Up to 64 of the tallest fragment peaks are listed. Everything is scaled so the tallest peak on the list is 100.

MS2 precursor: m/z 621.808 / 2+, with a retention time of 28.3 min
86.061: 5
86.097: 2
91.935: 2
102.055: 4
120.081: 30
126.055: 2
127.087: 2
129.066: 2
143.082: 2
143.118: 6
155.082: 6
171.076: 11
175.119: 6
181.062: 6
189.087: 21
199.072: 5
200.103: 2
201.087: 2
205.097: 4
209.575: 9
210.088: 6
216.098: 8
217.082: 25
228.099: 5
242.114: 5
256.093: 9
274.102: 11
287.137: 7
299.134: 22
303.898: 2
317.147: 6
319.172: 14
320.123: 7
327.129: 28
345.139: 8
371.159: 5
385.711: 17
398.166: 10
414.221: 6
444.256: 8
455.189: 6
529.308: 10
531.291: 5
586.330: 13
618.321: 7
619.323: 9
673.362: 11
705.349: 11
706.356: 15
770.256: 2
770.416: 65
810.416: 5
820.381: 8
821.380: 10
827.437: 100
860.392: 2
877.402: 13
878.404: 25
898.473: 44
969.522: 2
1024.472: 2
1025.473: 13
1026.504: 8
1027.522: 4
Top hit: ESGAAGPSGPIGSR
ID confidence: 0.99
Lower-ranked matches: n/a
Chemical formula: C50H83N17O20; Calculated monoisotopic mass: 1241.6000 Da; Share of listed intensity explained: 66%; Cleavages seen: 10 of 13; Source protein: Collagen alpha-2(I) chain (Col1a2, Q01149); Residues: 602-615; Species: Mus musculus; Residues whose order the peaks leave open: E1-S2, P10-I11, G12-S13
Ion assignments:
mz,ion
86.10,imm L/I
102.06,a1+
127.09,int. GP-CO
129.07,int. GA
143.08,int. AA
155.08,int. GP
175.12,y1+
189.09,a2+
199.07,b2-H2O+
200.10,int. GAA
216.10,int. SGA
217.08,b2+
242.11,int. GPS
256.09,b3-H2O+
274.10,b3+
287.14,int. SGAA
299.13,int. GPSG
317.15,a4+
319.17,y3+
327.13,b4-H2O+
345.14,b4+
385.71,y8++
398.17,b5-H2O+
414.22,y9++
455.19,b6-H2O+
529.31,y5+
586.33,y6+
673.36,y7+
770.42,y8+
810.42,y9-NH3+
827.44,y9+
898.47,y10+

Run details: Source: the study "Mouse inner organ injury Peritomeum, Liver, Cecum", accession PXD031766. Source organism: Mus musculus. Sample conditions: strain: C57BL/6J; genotype: wild type; material: peritoneum; site: distant wound; treatment: surface matrix labeling with NHS-biotin and distant injury; time: 24 hours post injury; extract: streptavidin pulldown of biotin-labeled matrix. Digest: trypsin. Mass spectrometer: Q Exactive HF. Fragmentation method: HCD.